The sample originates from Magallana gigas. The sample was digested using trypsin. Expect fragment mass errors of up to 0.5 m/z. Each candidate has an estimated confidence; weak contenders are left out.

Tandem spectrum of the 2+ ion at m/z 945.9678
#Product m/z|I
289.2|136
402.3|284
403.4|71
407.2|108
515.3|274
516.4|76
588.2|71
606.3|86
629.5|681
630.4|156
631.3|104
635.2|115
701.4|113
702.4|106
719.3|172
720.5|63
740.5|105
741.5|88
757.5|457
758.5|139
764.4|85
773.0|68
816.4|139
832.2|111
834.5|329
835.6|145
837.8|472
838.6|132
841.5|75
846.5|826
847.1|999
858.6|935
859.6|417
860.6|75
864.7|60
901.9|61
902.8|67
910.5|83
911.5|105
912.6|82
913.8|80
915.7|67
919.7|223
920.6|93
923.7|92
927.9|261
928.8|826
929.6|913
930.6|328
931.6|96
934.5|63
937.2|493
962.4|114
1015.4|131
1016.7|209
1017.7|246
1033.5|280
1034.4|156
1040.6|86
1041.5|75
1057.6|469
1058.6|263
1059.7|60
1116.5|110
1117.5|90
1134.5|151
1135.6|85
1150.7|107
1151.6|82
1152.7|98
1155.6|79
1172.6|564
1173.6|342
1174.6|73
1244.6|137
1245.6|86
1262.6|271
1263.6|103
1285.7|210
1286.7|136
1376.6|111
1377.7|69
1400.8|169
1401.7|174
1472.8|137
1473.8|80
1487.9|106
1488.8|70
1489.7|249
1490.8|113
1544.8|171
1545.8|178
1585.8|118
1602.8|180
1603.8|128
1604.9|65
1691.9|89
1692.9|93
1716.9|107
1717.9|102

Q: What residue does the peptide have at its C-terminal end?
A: Arginine, R.

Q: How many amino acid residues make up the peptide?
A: Its length is 17 residues.

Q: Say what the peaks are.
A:
289.2,y2+
402.3,y3+
515.3,y4+
629.5,y5+
757.5,y6+
858.6,y7+
929.6,y8+
1057.6,y9+
1172.6,y10+
1285.7,y11+
1400.8,y12+
1487.9,y13+
1544.8,y14+
773.0,y14++
1691.9,y15+
846.5,y15++
910.5,y16++
606.3,b6+
719.3,b7+
834.5,b8+
962.4,b9+
1033.5,b10+
1134.5,b11+
1262.6,b12+
1376.6,b13+
1489.7,b14+
1602.8,b15+
1716.9,b16+
740.5,y6-NH3+
841.5,y7-NH3+
911.5,y8-H2O+
1040.6,y9-NH3+
1155.6,y10-NH3+
588.2,b6-H2O+
701.4,b7-H2O+
816.4,b8-H2O+
1015.4,b10-H2O+
1116.5,b11-H2O+
1244.6,b12-H2O+
1472.8,b14-NH3+
1585.8,b15-NH3+
934.5,a9+
937.2,p-H2O++
403.4,y3+ M+1
516.4,y4+ M+1
630.4,y5+ M+1
720.5,b7+ M+1
758.5,y6+ M+1
835.6,b8+ M+1
859.6,y7+ M+1
930.6,y8+ M+1
1034.4,b10+ M+1
1058.6,y9+ M+1
1135.6,b11+ M+1
1173.6,y10+ M+1
1263.6,b12+ M+1
1286.7,y11+ M+1
1377.7,b13+ M+1
1401.7,y12+ M+1
1473.8,b14-NH3+ M+1
1488.8,y13+ M+1
1490.8,b14+ M+1
1545.8,y14+ M+1
1603.8,b15+ M+1
1692.9,y15+ M+1
1717.9,b16+ M+1

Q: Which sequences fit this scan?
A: AQFGSDLDQATQNLLNR
P(correct): 0.99

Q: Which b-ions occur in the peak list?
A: b6, b7, b8, b9, b10, b11, b12, b13, b14, b15 and b16.

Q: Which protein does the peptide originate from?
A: ATP synthase subunit alpha (CGI_10024501, K1R6Z7), residues 448 to 464 (other genes whose proteins hold it: 2).

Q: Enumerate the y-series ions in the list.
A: y2, y3, y4, y5, y6, y7, y8, y9, y10, y11, y12, y13, y14, y15 and y16.

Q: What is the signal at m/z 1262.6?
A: That peak, m/z 1262.6, is b12+: the first 12 residues (AQFGSDLDQATQ), charge 1+.